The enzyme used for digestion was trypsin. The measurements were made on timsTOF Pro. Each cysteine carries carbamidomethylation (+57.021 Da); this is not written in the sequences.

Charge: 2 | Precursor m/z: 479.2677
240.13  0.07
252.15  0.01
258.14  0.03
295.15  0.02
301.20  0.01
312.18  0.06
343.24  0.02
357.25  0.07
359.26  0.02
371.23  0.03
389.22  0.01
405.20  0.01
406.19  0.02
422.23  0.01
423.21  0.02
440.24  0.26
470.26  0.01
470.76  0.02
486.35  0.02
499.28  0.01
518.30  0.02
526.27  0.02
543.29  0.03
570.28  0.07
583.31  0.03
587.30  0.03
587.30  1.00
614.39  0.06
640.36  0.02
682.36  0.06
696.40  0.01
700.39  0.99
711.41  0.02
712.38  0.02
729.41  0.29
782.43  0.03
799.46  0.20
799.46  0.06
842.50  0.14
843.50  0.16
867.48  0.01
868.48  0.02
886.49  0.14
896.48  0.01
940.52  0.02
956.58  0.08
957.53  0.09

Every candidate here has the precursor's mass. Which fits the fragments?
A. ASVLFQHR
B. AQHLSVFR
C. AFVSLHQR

A
Counting the matched b and y ions gives 9 for A, 1 for B and 4 for C.

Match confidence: almost certain
Peak assignments:
mz,ion
312.18,y2
440.24,y3
587.30,y4
700.39,y5
799.46,y6
886.49,y7
258.14,b3
371.23,b4
518.30,b5
295.15,y2-NH3
422.23,y3-H2O
423.21,y3-NH3
570.28,y4-NH3
782.43,y6-NH3
868.48,y7-H2O
240.13,b3-H2O
343.24,a4
470.26,parent-H2O++
957.53,parent
389.22,LFQ internal
Likely also present: LLDEKPLK [z=2] - y3 357.25, y5 614.39, b6 696.40, y6 729.41, y7 842.50